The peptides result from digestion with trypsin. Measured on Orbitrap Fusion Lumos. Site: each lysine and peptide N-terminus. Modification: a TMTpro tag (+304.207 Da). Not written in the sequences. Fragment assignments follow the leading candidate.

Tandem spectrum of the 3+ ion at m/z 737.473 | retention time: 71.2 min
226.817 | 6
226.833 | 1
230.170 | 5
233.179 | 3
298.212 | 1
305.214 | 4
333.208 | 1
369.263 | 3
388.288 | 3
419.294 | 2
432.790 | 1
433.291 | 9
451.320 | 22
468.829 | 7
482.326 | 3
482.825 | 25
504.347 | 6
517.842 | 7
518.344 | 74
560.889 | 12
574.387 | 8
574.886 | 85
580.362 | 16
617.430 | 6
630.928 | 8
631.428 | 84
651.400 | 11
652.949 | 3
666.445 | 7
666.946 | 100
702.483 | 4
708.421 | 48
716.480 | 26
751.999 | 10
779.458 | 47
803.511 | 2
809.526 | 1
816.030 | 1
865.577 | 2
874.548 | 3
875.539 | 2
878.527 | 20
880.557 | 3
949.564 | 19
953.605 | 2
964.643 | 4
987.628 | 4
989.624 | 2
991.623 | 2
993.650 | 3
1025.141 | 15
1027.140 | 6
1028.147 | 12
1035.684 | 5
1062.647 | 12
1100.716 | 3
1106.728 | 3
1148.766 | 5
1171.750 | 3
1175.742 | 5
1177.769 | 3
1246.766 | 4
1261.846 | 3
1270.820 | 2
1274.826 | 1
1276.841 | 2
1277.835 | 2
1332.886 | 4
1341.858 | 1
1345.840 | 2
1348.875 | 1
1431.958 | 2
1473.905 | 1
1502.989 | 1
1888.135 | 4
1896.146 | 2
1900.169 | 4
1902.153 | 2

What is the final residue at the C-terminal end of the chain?
Lysine (K).

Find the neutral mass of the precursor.
2209.397 Da, from (m/z − 1.00728) × 3.

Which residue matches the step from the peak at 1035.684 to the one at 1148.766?
The match is leucine or isoleucine (L/I): gap 113.082, residue mass 113.084.

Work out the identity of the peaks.
451.320 is y(1), 580.362 is y(2), 651.400 is y(3), 708.421 is y(4), 779.458 is y(5), 878.527 is y(6), 949.564 is y(7), 1062.647 is y(8), 1175.742 is y(9), 1246.766 is y(10), 1345.840 is y(11), 1473.905 is y(12), 369.263 is b(1) 2+, 865.577 is b(2), 433.291 is b(2) 2+, 964.643 is b(3), 482.825 is b(3) 2+, 1035.684 is b(4), 518.344 is b(4) 2+, 1148.766 is b(5), 574.886 is b(5) 2+, 1261.846 is b(6), 631.428 is b(6) 2+, 1332.886 is b(7), 666.946 is b(7) 2+, 1431.958 is b(8), 716.480 is b(8) 2+, 1502.989 is b(9), 751.999 is b(9) 2+, 816.030 is b(11) 2+, 880.557 is b(12) 2+, 298.212 is internal AIL, 305.214 is intact tag

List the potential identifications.
#1 KQVAILAVAGAEK (secure)

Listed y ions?
y1, y2, y3, y4, y5, y6, y7, y8, y9, y10, y11 and y12.

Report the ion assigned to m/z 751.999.
That's b(9) 2+ at m/z 751.999, in other words the first 9 residues (KQVAILAVA), charge 2+.